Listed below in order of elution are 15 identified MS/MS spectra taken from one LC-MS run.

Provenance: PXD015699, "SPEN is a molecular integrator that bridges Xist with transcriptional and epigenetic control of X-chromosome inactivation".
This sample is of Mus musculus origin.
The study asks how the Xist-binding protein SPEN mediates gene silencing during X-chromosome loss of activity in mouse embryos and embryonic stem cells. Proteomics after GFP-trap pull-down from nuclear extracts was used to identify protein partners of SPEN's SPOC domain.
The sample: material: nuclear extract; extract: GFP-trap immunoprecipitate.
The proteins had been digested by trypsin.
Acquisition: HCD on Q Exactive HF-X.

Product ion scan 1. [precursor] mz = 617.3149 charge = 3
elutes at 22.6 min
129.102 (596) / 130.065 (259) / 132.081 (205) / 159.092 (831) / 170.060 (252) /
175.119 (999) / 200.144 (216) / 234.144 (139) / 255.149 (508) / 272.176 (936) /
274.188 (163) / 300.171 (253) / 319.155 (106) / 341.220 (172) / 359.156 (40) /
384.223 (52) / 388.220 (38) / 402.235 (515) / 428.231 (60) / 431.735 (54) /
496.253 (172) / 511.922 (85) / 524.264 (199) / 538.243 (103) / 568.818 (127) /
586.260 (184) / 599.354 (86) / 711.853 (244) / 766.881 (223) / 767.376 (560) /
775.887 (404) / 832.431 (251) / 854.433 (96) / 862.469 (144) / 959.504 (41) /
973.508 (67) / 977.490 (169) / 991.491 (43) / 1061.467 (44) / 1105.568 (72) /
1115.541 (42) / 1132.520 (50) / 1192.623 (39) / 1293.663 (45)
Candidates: {"WLQETSKDSSGTKPASK": "99%"}
Share of listed intensity explained: 57%
Backbone bonds with an ion: 11 of 16
Protein match: Host cell factor 1 (Hcfc1, Q61191)
Protein positions: 2009-2025
Annotation:
mz,ion
129.102,y1-H2O
159.092,imm W
234.144,y2
272.176,a2
300.171,b2
359.156,internal QET
384.223,y4-H2O
388.220,y8^2+
402.235,y4
428.231,b3
431.735,y9^2+
711.853,y14^2+
766.881,y15-H2O^2+
767.376,y15-NH3^2+
775.887,y15^2+
832.431,y16^2+
862.469,y9
977.490,y10
1105.568,y11
1192.623,y12
1293.663,y13

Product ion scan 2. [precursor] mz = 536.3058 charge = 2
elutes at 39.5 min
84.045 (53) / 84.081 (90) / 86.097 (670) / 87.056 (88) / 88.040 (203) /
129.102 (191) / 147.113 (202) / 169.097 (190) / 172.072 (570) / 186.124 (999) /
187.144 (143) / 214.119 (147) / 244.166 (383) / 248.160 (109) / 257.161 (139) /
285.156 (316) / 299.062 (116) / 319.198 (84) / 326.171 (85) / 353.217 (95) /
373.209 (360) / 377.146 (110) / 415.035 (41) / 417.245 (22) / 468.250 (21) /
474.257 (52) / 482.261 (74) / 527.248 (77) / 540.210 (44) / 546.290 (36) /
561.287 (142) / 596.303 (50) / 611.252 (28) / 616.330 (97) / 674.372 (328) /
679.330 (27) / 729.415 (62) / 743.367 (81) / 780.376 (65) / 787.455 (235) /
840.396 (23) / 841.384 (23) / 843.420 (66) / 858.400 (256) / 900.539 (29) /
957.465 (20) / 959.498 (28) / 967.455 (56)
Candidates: {"GNIIISTPEK": "99%"}
Share of listed intensity explained: 47%
Backbone bonds with an ion: 7 of 9
Protein match: U5 small nuclear ribonucleoprotein 200 kDa helicase (Snrnp200, Q6P4T2)
Protein positions: 1422-1431
Annotation:
mz,ion
84.045,imm E-H2O
84.081,imm K-NH3
86.097,imm L/I
87.056,imm N
129.102,y1-H2O
147.113,y1
172.072,b2
257.161,a3
285.156,b3
373.209,y3
474.257,y4
561.287,y5
674.372,y6
787.455,y7
900.539,y8
Apparently also in the isolation window: NVDFNYATK, 2+, precursor 536.26. Ions: b2 214.119, y2 248.160, y3 319.198, y4 482.261, y5 596.303, y6 743.367, y7 858.400, y8 957.465

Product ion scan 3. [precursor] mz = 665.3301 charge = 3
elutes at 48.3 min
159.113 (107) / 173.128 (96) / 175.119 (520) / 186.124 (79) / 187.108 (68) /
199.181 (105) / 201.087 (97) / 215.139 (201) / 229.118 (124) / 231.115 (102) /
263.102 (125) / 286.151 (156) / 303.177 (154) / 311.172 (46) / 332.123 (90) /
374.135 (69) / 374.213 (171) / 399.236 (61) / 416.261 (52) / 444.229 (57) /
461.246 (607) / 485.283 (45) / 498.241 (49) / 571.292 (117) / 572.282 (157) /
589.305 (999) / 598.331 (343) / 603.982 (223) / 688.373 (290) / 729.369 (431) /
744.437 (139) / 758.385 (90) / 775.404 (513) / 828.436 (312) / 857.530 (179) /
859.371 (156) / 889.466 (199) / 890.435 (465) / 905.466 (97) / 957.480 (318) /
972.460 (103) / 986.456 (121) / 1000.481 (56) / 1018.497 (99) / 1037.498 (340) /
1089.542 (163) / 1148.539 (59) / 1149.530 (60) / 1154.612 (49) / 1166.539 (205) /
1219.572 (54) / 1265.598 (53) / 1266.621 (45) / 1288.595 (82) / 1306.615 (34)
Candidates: {"KNGVQAMVEFDSVQSAQR": "99%"}
Share of listed intensity explained: 73%
Backbone bonds with an ion: 13 of 17
Protein match: Heterogeneous nuclear ribonucleoprotein L (Hnrnpl, Q8R081)
Protein positions: 226-243
Annotation:
mz,ion
159.113,internal SV-CO
175.119,y1
187.108,internal SV
229.118,internal VE
231.115,internal MV
263.102,internal FD
286.151,y2-NH3
303.177,y2
374.213,y3
399.236,b4
461.246,y4
571.292,y5-H2O
572.282,y5-NH3
589.305,y5
598.331,b6
688.373,y6
729.369,b7
758.385,y7-NH3
775.404,y7
828.436,b8
890.435,y8
957.480,b9
1037.498,y9
1148.539,y10-H2O
1166.539,y10
1219.572,b11
1265.598,y11
1288.595,b12-H2O
1306.615,b12

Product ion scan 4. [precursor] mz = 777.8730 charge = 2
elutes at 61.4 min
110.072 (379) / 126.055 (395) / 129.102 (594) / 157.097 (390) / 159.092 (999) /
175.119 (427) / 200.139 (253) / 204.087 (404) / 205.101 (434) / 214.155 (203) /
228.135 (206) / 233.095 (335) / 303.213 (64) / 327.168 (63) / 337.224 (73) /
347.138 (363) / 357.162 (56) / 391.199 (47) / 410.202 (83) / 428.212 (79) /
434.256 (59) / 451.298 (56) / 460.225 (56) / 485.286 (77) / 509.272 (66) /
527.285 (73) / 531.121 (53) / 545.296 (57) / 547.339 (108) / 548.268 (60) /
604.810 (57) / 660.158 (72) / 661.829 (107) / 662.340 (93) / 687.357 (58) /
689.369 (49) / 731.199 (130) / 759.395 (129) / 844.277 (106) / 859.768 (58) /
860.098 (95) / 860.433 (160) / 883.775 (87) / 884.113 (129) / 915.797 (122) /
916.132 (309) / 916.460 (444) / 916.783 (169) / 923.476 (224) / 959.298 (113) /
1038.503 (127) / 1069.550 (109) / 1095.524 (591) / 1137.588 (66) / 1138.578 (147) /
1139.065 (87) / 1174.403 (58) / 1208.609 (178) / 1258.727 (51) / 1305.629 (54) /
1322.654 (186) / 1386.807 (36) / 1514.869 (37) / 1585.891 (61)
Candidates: {"TMNLGDFNDIMRK": "99%"}
Share of listed intensity explained: 33%
Backbone bonds with an ion: 8 of 12
Protein match: Trinucleotide repeat-containing gene 6B protein (Tnrc6b, Q8BKI2)
Protein positions: 1131-1143
Annotation:
mz,ion
129.102,y1-H2O
205.101,a2
233.095,b2
303.213,y2
347.138,b3
434.256,y3
460.225,b4
547.339,y4
548.268,y9^2+
604.810,y10^2+
661.829,y11^2+
923.476,y7
1038.503,y8
1095.524,y9
1208.609,y10
1305.629,y11-NH3
1322.654,y11

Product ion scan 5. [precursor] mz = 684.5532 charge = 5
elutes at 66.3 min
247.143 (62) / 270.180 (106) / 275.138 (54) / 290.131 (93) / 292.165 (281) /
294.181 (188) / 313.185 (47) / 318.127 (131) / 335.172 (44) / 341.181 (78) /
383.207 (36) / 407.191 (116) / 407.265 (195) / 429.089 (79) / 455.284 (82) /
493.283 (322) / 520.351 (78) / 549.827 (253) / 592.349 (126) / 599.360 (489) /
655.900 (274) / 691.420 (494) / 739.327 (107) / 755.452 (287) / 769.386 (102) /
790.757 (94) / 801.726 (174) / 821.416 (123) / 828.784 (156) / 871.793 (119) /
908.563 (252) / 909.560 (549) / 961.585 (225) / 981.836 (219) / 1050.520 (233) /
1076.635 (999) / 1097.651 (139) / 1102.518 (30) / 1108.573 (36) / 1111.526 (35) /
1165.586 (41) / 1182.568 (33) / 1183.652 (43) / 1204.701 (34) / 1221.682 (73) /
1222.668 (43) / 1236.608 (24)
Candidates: {"LGTGFSDEELEEHHQSLQALVLPTPRPYVR": "90%"}
Share of listed intensity explained: 33%
Backbone bonds with an ion: 8 of 29
Protein match: DNA ligase 1 (Lig1, P37913)
Protein positions: 794-823
Annotation:
mz,ion
313.185,internal LQA
493.283,y8^2+
549.827,y9^2+
599.360,y10^2+
655.900,y11^2+
691.420,y12^2+
755.452,y13^2+
790.757,y20^3+
981.836,y25^3+
1102.518,b20-H2O^2+
1111.526,b20^2+
Apparently also in the isolation window: YKDTNLLILFK, 2+, precursor 684.40. Ions: b2 292.165, y2 294.181, b3 407.191, y3 407.265, y4 520.351, y9 1076.635, b10 1221.682

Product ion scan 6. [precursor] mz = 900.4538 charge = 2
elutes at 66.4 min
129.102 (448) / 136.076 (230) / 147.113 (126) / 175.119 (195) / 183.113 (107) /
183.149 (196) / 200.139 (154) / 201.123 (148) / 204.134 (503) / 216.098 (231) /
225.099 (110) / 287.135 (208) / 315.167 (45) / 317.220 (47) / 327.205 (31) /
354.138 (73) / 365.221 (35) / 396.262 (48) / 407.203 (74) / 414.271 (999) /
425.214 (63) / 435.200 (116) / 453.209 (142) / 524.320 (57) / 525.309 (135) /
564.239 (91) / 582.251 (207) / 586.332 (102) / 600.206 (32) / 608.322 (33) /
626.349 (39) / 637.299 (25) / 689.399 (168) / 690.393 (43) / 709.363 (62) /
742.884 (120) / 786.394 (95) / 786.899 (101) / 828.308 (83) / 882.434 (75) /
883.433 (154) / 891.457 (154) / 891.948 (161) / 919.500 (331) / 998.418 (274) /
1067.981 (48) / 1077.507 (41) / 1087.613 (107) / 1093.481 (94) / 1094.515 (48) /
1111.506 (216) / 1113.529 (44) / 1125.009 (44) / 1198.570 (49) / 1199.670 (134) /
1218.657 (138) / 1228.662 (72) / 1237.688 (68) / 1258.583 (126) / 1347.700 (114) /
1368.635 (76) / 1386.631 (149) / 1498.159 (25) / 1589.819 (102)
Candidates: {"EVSHEMDGLIFQPIGK": "99%"}
Share of listed intensity explained: 63%
Backbone bonds with an ion: 13 of 15
Protein match: mRNA-capping enzyme (Rngtt, O55236)
Protein positions: 432-447
Annotation:
mz,ion
129.102,y1-H2O
147.113,y1
201.123,a2
204.134,y2
225.099,internal SH
317.220,y3
354.138,internal SHE
396.262,y4-H2O
414.271,y4
425.214,a4
435.200,b4-H2O
453.209,b4
525.309,y5-NH3
564.239,b5-H2O
582.251,b5
689.399,y6
742.884,y13^2+
786.394,y14^2+
786.899,y14^2+ 13C
828.308,b7
891.457,p-H2O^2+
891.948,p-NH3^2+
998.418,b9
1087.613,y10
1093.481,b10-H2O
1111.506,b10
1218.657,y11
1258.583,b11
1347.700,y12
1368.635,b12-H2O
1386.631,b12

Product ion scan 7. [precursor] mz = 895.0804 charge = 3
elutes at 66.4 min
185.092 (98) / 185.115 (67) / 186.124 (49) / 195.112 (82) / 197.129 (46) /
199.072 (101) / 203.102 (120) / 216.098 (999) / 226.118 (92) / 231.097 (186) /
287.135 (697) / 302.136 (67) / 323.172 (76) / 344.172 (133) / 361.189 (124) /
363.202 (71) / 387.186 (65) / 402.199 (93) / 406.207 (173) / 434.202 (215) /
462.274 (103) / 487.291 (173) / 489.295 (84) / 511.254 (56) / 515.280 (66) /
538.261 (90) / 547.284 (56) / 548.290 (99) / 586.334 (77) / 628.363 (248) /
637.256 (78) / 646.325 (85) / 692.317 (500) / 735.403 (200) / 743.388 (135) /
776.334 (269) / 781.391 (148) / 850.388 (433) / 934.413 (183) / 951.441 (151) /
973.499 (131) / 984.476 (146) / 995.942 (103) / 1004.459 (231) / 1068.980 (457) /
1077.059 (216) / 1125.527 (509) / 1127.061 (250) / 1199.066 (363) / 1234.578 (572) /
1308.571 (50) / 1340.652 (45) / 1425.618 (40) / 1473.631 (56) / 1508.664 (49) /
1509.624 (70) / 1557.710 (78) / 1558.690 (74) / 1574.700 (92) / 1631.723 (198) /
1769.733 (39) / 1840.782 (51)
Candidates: {"SQAFIEMETREDAMAMVDHCLKK": "90%"}
Share of listed intensity explained: 51%
Backbone bonds with an ion: 9 of 22
Annotation:
mz,ion
199.072,b2-NH3
203.102,internal ET-CO
216.098,b2
231.097,internal ET
287.135,b3
406.207,a4
434.202,b4
547.284,b5
628.363,y5
743.388,y6
973.499,y8
995.942,y17-NH3^2+
1004.459,y17^2+
1068.980,y18^2+
1125.527,y19^2+
1199.066,y20^2+
1234.578,y21^2+
1473.631,y13-NH3
1508.664,b13

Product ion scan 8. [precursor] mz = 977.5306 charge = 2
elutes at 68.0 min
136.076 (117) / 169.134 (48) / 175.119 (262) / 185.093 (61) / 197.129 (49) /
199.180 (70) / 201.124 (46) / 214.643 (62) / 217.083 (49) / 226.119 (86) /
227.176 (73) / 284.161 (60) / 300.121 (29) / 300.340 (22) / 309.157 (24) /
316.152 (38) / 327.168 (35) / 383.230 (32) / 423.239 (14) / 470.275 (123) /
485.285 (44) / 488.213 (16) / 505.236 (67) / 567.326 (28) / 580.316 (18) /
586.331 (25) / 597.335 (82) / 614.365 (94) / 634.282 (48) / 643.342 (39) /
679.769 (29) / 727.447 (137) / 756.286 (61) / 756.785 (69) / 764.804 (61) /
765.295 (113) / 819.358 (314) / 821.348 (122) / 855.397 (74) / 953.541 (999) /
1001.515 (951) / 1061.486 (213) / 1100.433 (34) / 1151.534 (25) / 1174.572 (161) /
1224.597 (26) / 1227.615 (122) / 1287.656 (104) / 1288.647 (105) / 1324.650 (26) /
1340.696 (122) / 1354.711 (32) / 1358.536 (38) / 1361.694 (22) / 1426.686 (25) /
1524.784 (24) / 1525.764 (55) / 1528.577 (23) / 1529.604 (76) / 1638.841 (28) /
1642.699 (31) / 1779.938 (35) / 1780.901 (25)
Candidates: {"NALNGIRFDPEIPQTLR": "90%"}
Share of listed intensity explained: 49%
Backbone bonds with an ion: 4 of 16
Protein match: RNA-binding protein with multiple splicing (Rbpms, Q9WVB0)
Protein positions: 79-95
Annotation:
mz,ion
175.119,y1
226.119,internal PQ
309.157,internal PQT-H2O
327.168,internal PQT
597.335,y5-NH3
614.365,y5
727.447,y6
953.541,y8
1001.515,b9
1227.615,b11
1340.696,b12
1354.711,y11-NH3
1779.938,b16

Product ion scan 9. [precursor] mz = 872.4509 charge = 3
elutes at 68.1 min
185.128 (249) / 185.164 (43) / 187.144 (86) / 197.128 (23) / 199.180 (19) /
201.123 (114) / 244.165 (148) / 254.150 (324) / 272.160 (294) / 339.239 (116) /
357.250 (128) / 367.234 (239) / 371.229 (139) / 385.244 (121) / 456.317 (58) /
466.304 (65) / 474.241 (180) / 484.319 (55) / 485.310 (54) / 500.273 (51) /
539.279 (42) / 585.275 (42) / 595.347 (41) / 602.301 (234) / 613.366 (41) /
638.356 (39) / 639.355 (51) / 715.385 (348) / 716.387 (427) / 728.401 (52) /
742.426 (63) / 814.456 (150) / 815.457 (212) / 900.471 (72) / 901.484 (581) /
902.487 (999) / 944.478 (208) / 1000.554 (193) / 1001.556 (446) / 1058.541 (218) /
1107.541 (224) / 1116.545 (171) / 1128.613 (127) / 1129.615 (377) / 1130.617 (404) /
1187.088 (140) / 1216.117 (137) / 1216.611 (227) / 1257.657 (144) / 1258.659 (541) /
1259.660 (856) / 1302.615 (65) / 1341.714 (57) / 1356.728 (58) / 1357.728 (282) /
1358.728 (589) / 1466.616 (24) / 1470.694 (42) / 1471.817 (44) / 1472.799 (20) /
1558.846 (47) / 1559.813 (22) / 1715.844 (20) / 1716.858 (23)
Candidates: {"AITVDPIRGNLYWTDWNREAPK": "90%"}
Share of listed intensity explained: 18%
Backbone bonds with an ion: 7 of 21
Annotation:
mz,ion
185.128,b2
244.165,y2
357.250,a4
367.234,b4-H2O
385.244,b4
500.273,b5
900.471,y7
1058.541,y17^2+
1107.541,y18-NH3^2+
1116.545,y9
1216.117,y20^2+
1216.611,y20^2+ 13C
1302.615,y10
Apparently also in the isolation window: LASIVEQVSVLQNQGR, 2+, precursor 870.98. Ions: b3 272.160, y4 474.241, y5 602.301, y6 715.385, y7 814.456, y8 901.484, y9 1000.554, y10 1128.613, y11 1257.657, y12 1356.728

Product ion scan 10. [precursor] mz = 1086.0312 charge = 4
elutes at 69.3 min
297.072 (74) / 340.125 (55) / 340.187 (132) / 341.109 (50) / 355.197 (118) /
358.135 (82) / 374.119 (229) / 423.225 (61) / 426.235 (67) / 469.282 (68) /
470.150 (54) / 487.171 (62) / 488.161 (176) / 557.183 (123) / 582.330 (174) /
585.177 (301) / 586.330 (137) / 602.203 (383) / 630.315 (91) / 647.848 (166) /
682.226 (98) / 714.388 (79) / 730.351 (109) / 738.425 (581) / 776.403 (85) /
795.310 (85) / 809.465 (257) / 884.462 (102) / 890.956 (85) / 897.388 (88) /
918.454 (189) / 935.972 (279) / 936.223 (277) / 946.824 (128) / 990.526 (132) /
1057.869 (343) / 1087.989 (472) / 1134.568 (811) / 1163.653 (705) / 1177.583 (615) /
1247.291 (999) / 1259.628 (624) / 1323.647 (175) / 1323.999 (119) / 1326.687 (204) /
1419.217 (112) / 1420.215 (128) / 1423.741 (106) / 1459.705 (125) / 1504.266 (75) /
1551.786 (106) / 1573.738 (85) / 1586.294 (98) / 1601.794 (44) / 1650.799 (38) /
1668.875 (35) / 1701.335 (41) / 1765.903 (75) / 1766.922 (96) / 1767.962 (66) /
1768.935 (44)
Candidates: {"DEENNPLETEYGLSVYKDHQTITIQEMPEKAPAGQLPR": "90%"}
Share of listed intensity explained: 49%
Backbone bonds with an ion: 15 of 37
Protein match: DNA replication licensing factor MCM3 (Mcm3, P25206)
Protein positions: 178-215
Annotation:
mz,ion
340.125,internal ENN-H2O
340.187,internal PLE
355.197,internal PEK
358.135,internal ENN
374.119,b3
426.235,internal PEKA
469.282,y9^2+
470.150,b4-H2O
488.161,b4
582.330,y11^2+
585.177,b5-NH3
602.203,b5
647.848,y12^2+
682.226,b6-NH3
738.425,y7
776.403,y14^2+
795.310,b7-NH3
809.465,y8
884.462,y23^3+
990.526,y18^2+
1163.653,y11
1247.291,y33^3+
1419.217,y25^2+
1423.741,y13
1459.705,b25^2+
1504.266,y27^2+
1551.786,y14
1765.903,y16

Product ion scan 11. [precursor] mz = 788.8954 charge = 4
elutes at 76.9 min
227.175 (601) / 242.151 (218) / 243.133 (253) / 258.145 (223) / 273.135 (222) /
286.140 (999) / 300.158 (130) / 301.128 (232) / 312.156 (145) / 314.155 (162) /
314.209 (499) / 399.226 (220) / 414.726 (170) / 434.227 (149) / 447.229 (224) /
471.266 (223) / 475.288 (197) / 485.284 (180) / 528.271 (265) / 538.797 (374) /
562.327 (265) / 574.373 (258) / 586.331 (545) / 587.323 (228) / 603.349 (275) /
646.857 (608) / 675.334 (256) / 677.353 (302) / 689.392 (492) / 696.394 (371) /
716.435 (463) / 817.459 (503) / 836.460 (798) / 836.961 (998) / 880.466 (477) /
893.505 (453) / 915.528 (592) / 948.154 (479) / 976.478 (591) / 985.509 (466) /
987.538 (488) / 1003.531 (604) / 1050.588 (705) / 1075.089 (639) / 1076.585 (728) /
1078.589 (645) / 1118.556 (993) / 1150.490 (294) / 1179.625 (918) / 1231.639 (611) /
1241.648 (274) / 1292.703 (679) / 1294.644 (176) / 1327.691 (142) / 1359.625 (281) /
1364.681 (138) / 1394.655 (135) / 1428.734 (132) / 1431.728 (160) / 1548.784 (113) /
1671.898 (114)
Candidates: {"ILEDEPHSKDETPLCTLLDWQDSLAKR": "90%"}
Share of listed intensity explained: 22%
Backbone bonds with an ion: 9 of 26
Protein match: AT-rich interactive domain-containing protein 1A (Arid1a, A2BH40)
Protein positions: 1952-1978
Annotation:
mz,ion
227.175,b2
314.155,internal PLC
574.373,y5
689.392,y6
817.459,y7
985.509,y8-H2O
1003.531,y8
1118.556,y9
1231.639,y10
1327.691,y11-NH3
1394.655,b12
1428.734,y12-NH3
1548.784,y13
Apparently also in the isolation window: DAVIEFLLDKSAEK, 2+, precursor 789.43. Ions: b3 286.140, b4 399.226, y4 434.227, b6 675.334, y9 1050.588, y10 1179.625, y11 1292.703, b13 1431.728

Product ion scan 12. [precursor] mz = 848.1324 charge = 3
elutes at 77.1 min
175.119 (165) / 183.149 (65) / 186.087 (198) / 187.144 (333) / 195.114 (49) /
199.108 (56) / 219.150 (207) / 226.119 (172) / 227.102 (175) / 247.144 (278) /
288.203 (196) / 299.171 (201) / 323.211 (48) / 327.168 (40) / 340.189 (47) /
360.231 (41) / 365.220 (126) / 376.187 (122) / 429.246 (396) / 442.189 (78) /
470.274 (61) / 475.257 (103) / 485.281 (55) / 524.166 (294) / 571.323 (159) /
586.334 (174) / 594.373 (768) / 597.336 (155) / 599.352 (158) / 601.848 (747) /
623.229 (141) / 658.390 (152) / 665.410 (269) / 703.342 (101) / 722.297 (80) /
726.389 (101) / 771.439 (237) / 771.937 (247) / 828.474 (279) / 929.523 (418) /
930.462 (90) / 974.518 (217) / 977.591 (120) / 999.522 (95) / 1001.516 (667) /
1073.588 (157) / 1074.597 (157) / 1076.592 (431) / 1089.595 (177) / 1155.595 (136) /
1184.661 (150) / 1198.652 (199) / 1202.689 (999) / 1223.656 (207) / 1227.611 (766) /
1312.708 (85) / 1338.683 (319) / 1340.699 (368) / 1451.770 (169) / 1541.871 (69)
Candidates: {"NALNGIRFDPEIPQTLRLEFAK": "90%"}
Share of listed intensity explained: 40%
Backbone bonds with an ion: 7 of 21
Protein match: RNA-binding protein with multiple splicing (Rbpms, Q9WVB0)
Protein positions: 79-100
Annotation:
mz,ion
186.087,b2
299.171,b3
327.168,internal PQT
340.189,internal PEI
365.220,y3
601.848,y10^2+
658.390,y11^2+
771.439,y13^2+
771.937,y13^2+ 13C
1001.516,b9
1089.595,b19^2+
1198.652,b21^2+
1202.689,y10
1227.611,b11
1312.708,a12
1340.699,b12
1541.871,y13

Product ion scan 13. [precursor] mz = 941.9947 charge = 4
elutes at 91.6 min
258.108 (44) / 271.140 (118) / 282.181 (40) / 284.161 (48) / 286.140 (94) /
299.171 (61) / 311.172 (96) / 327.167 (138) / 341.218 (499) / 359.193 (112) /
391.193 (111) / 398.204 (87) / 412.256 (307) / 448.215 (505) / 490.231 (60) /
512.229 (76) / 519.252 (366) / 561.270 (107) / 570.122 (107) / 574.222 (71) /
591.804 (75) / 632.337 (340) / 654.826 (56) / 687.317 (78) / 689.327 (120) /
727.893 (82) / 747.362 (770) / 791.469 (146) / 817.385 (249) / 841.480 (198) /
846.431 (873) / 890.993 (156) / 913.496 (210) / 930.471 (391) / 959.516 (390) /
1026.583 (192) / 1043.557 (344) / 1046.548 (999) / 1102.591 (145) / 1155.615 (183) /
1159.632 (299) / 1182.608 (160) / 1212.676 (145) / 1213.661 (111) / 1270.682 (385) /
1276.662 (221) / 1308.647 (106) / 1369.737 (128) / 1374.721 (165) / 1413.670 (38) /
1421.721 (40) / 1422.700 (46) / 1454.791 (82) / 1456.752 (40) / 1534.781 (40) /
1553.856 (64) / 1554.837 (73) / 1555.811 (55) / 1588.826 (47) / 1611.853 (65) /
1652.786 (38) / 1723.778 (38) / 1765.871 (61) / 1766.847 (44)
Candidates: {"LVQAPLDADGDNVLQEKEQITISQLSLVDLAGSER": "90%"}
Share of listed intensity explained: 51%
Backbone bonds with an ion: 14 of 34
Protein match: Kinesin-like protein KIF23 (Kif23, E9Q5G3)
Protein positions: 309-343
Annotation:
mz,ion
258.108,internal QE
282.181,internal APL
299.171,internal VQA
341.218,b3
391.193,y3
412.256,b4
448.215,y4
519.252,y5
632.337,y6
747.362,y7
846.431,y8
959.516,y9
1046.548,y10
1159.632,y11
1308.647,b13
1374.721,y13
1421.721,b14
Apparently also in the isolation window: LKGVEEGTVLSVGGQVNLLIQQAMDPK, 3+, precursor 941.85. Ions: y3 359.193, y4 490.231, y5 561.270, y6 689.327, y7 817.385, b9 913.496, y8 930.471, b10 1026.583, y9 1043.557, b12 1212.676, y11 1270.682, b15 1454.791, b16 1553.856, y14 1554.837, y15 1611.853

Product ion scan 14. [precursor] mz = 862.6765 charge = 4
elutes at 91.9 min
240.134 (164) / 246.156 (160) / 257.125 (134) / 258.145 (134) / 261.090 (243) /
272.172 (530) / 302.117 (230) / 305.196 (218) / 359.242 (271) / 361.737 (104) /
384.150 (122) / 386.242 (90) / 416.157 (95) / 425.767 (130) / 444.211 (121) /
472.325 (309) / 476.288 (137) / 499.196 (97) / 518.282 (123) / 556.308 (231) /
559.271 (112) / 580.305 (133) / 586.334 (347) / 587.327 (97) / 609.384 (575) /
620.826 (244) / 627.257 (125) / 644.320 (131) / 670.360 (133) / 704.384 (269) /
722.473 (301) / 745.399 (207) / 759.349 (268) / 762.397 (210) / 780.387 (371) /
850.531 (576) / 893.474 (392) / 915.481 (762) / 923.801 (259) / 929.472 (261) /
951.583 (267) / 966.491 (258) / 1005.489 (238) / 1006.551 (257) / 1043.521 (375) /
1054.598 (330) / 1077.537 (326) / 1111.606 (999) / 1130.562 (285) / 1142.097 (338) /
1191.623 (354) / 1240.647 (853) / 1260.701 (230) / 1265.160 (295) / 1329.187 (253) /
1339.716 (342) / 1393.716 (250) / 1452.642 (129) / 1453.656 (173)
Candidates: {"TSMGGTQQQFVEGVRMEEIVEGCTGALHILAR": "99%"}
Share of listed intensity explained: 53%
Backbone bonds with an ion: 16 of 31
Protein match: Catenin beta-1 (Ctnnb1, Q02248)
Protein positions: 551-582
Annotation:
mz,ion
246.156,y2
257.125,internal QQ
261.090,internal ME
302.117,b3-H2O
305.196,y5^2+
359.242,y3
361.737,y6^2+
416.157,b5-H2O
425.767,y8^2+
472.325,y4
476.288,y9^2+
556.308,y11^2+
609.384,y5
620.826,y12^2+
670.360,y13^2+
722.473,y6
850.531,y8
951.583,y9
1043.521,y29^3+
1054.598,y10
1111.606,y11
1142.097,y21^2+
1191.623,y22^2+
1240.647,y12
1265.160,y23^2+
1329.187,y24^2+
1339.716,y13

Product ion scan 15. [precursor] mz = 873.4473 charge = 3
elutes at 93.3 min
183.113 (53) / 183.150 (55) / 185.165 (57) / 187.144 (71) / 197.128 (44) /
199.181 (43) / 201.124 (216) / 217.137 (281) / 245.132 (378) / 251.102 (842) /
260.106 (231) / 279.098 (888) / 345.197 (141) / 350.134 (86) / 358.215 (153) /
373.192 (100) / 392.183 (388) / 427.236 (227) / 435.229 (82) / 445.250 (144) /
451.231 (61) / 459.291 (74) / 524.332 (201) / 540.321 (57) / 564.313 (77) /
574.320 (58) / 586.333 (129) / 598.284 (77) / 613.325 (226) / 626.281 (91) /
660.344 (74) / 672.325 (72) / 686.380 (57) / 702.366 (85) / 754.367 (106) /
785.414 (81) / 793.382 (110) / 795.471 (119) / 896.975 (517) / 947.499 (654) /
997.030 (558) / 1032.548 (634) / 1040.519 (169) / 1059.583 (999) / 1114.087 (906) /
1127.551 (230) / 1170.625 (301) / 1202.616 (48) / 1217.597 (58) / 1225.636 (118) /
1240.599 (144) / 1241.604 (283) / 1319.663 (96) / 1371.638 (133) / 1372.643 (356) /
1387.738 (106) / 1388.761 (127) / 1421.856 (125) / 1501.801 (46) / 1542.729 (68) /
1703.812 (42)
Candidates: {"DYIYAVTPLLEDALMDRDLVHR": "90%"}
Share of listed intensity explained: 58%
Backbone bonds with an ion: 9 of 21
Protein match: Splicing factor 3B subunit 1 (Sf3b1, Q99NB9)
Protein positions: 1164-1185
Annotation:
mz,ion
183.113,internal VT-H2O
201.124,internal VT
217.137,internal LM-CO
245.132,internal LM
251.102,a2
279.098,b2
392.183,b3
524.332,y4
598.284,a5
613.325,y10^2+
626.281,b5
795.471,y6
896.975,y15^2+
947.499,y16^2+
997.030,y17^2+
1032.548,y18^2+
1114.087,y19^2+
1170.625,y20^2+
1225.636,y10